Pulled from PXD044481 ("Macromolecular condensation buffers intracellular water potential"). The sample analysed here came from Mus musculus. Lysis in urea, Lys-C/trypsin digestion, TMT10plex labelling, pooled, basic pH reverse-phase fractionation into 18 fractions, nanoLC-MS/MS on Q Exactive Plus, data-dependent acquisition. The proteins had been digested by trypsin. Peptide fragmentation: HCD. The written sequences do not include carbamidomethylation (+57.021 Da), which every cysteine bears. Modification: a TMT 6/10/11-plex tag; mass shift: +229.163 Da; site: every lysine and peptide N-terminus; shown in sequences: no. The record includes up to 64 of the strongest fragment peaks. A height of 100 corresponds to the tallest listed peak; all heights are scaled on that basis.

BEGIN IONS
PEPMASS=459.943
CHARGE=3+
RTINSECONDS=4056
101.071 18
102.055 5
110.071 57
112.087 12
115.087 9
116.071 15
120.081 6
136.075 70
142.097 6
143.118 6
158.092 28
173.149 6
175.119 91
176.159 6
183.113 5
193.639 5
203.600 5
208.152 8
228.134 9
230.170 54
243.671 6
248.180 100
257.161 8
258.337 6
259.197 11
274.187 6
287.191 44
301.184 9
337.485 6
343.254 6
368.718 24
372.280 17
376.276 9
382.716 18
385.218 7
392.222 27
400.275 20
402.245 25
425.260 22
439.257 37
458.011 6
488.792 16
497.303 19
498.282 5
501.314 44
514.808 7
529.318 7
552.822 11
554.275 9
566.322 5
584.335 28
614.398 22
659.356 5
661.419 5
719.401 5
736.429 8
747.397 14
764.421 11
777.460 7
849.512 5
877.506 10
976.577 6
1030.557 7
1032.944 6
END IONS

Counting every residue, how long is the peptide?
The peptide has 10 residues.

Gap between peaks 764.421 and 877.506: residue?
Gap 113.085: leucine or isoleucine (L/I), residue mass 113.084.

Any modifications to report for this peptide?
Nope.

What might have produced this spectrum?
RGASYLVQVR, confident

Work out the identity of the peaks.
- y1, 175.119
- Imm-Y, 136.075
- whole tag, 230.170
- y4, 501.314
- b6^2+, 439.257
- y1-NH3, 158.092
- b4-NH3, 584.335
- y3, 402.245
- y5, 614.398
- b3-NH3, 497.303
- Imm-Q, 101.071
- b5^2+, 382.716
- b7^2+, 488.792
- b5-NH3, 747.397
- Imm-R-NH3, 112.087
- b8^2+, 552.822
- b5, 764.421
- b6, 877.506
- int(VQ), 228.134
- b4^2+, 301.184
- y2-NH3, 257.161
- a5, 736.429
- y3-NH3, 385.218
- y6, 777.460
- y2, 274.187
- b7, 976.577
- a6, 849.512
- b1^2+, 193.639

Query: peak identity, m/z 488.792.
The ion observed at m/z 488.792 is b7^2+. It represents the first 7 residues (RGASYLV), charge 2+.